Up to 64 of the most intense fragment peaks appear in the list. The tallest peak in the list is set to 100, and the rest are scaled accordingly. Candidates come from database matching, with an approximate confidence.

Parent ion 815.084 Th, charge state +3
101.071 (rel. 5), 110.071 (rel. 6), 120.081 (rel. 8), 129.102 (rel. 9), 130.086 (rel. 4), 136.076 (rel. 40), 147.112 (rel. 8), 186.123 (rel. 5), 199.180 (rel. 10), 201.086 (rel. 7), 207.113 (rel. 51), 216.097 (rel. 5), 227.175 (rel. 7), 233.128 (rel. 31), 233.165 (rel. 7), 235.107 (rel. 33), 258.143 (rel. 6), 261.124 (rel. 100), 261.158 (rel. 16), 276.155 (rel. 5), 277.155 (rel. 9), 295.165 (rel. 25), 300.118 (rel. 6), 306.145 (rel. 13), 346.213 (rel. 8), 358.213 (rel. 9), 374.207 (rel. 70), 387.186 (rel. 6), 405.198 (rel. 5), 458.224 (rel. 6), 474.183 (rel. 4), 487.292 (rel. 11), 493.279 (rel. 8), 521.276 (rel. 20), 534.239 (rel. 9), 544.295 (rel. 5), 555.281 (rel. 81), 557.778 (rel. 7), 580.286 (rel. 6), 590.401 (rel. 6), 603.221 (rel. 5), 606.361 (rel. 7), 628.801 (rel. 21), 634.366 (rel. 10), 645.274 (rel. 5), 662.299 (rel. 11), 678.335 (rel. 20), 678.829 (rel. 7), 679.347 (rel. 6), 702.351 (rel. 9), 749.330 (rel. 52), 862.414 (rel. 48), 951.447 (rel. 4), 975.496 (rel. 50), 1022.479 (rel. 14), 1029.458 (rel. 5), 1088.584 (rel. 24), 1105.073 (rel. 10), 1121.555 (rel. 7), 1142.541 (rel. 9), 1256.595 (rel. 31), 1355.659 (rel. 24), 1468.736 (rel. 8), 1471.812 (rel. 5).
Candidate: AYAEELASHGLNVILISQEEEK
Confidence: very strong
Modified residues: none
Molecular formula: C107H171N27O38
Calculated mass: 2442.2278 Da
Matched intensity: 53%
Protein match: Inactive hydroxysteroid dehydrogenase-like protein 1 (Hsdl1, Q8BTX9)
Position in protein: 82-103
Explained peaks: imm Q (101.071) | imm H (110.071) | y1-H2O (129.102) | y1-NH3 (130.086) | imm Y (136.076) | y1 (147.112) | internal IL-CO (199.180) | internal AE (201.086) | a2 (207.113) | internal SQ (216.097) | internal IL (227.175) | b2 (235.107) | y2-H2O (258.143) | y2 (276.155) | b3 (306.145) | y3-H2O (387.186) | y3 (405.198) | internal ISQE (458.224) | internal SQEE (474.183) | y4 (534.239) | b12²⁺ (628.801) | y5-NH3 (645.274) | y5 (662.299) | b13²⁺ (678.335) | y6 (749.330) | y7 (862.414) | y8 (975.496) | b10 (1029.458) | y9 (1088.584) | y20²⁺ (1105.073) | b11 (1142.541) | b12 (1256.595) | b13 (1355.659) | b14 (1468.736) | y13 (1471.812)

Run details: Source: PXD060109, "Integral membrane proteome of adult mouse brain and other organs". In terms of species, the sample is from Mus musculus. The sample: genotype: wild type; material: spleen; extract: integral membrane fraction (carbonate-extracted); time: adult. The digesting enzyme was trypsin.